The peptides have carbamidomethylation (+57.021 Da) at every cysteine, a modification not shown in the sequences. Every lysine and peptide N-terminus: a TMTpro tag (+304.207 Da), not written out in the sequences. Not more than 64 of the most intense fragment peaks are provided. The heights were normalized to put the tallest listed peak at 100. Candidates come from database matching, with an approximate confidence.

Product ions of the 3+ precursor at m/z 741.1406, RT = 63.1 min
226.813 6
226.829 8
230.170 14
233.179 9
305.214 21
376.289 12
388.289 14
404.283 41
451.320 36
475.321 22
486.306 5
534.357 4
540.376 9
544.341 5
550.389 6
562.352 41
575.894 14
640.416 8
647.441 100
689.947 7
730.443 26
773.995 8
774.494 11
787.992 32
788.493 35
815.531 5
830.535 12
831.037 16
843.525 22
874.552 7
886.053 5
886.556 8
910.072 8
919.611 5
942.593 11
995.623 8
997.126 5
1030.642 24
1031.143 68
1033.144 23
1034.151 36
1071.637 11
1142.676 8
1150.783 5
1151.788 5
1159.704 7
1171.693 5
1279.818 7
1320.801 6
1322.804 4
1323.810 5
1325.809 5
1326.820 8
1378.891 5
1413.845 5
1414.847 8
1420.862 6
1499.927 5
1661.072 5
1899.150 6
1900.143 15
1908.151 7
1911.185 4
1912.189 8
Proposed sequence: VASPAIVEAKPVK
Confidence: secure
Next best: none close
Mods: only the fixed ones
Formula: C84[13C]21H180N18[15N]6O26
Monoisotopic mass: 2220.4027 Da
Precursor mass error: -1.2 ppm
Share of listed intensity explained: 60%
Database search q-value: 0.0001
Measured neutral mass: 2220.400 Da
Order not fixed by the main ion series: P4-A5
Annotation: 305.21 = cleaved tag, 376.29 = a1, 404.28 = b1, 451.32 = y1, 475.32 = b2, 534.36 = a3, 540.38 = y4^2, 544.34 = b3-H2O, 550.39 = y2, 562.35 = b3, 575.89 = y5^2, 640.42 = y6^2, 647.44 = y3, 689.95 = y7^2, 730.44 = b5, 787.99 = b10^2, 788.49 = b10^2 M+1, 815.53 = a6, 830.54 = y10^2, 831.04 = y10^2 M+1, 843.53 = b6, 886.05 = b12^2, 886.56 = b12^2 M+1, 942.59 = b7, 1071.64 = b8, 1142.68 = b9, 1150.78 = y5, 1151.79 = y5 M+1, 1279.82 = y6, 1378.89 = y7

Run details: The digesting enzyme was trypsin. Mass spectrometer: Orbitrap Fusion Lumos.